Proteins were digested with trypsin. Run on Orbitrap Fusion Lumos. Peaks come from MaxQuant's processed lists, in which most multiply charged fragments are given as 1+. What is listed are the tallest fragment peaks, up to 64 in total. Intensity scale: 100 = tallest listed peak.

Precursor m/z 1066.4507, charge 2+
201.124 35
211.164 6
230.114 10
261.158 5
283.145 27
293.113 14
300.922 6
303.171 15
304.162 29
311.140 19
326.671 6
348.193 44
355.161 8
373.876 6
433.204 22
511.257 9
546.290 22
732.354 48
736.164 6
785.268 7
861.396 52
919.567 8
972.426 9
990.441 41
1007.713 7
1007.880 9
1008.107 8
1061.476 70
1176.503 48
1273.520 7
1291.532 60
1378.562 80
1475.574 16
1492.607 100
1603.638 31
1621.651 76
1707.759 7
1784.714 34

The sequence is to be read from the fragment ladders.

Precursor record: m/z 1066.4507 | charge 2+ | neutral mass 2130.887 Da.

y series, C-terminal end first, starting from the mass of water plus a proton (19.018):
y2 304.162: +285.144 = a gap that could be E + R, or V + W
y3 433.204: +129.042 = E
y4 546.290: +113.086 = L/I
y 732.354: +186.064 = a gap that could be W, or A + D, or E + G
y 861.396: +129.042 = E
y 990.441: +129.045 = E
y 1061.476: +71.035 = A
y 1176.503: +115.027 = D
y 1291.532: +115.029 = D
y 1378.562: +87.030 = S
y 1492.607: +114.045 = N
y 1621.651: +129.044 = E
y 1784.714: +163.063 = Y
MH+ - last y ion: 347.18 = an open gap

b series (read from the N-terminus; start 1.007, a proton):
b2 201.124: +200.117 = a gap that could be L/I + S, or T + V
b3 348.193: +147.069 = F
b4 511.257: +163.064 = Y

Partial sequence: <gap 200.117>FYENSDDAEE<gap 186.064>LE<gap 285.144>. I and L are not distinguished.

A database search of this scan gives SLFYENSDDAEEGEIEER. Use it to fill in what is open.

SL weighs 200.116, for the gap of 200.117.
GE weighs 186.064, for the gap of 186.064.
ER weighs 285.144, for the gap of 285.144.
Its calculated mass is 2130.887 Da, and the precursor gives 2130.887.

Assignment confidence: 0.99
Matched peaks:
| m/z | ion |
|---|---|
| 201.12 | b2 |
| 261.16 | internal-LF |
| 283.15 | internal-FY-CO |
| 293.11 | internal-YE |
| 304.16 | y2 |
| 311.14 | internal-FY |
| 348.19 | b3 |
| 433.20 | y3 |
| 511.26 | b4 |
| 546.29 | y4 |
| 732.35 | y6 |
| 861.40 | y7 |
| 972.43 | y8-H2O |
| 990.44 | y8 |
| 1061.48 | y9 |
| 1176.50 | y10 |
| 1273.52 | y11-H2O |
| 1291.53 | y11 |
| 1378.56 | y12 |
| 1475.57 | y13-NH3 |
| 1492.61 | y13 |
| 1603.64 | y14-H2O |
| 1621.65 | y14 |
| 1784.71 | y15 |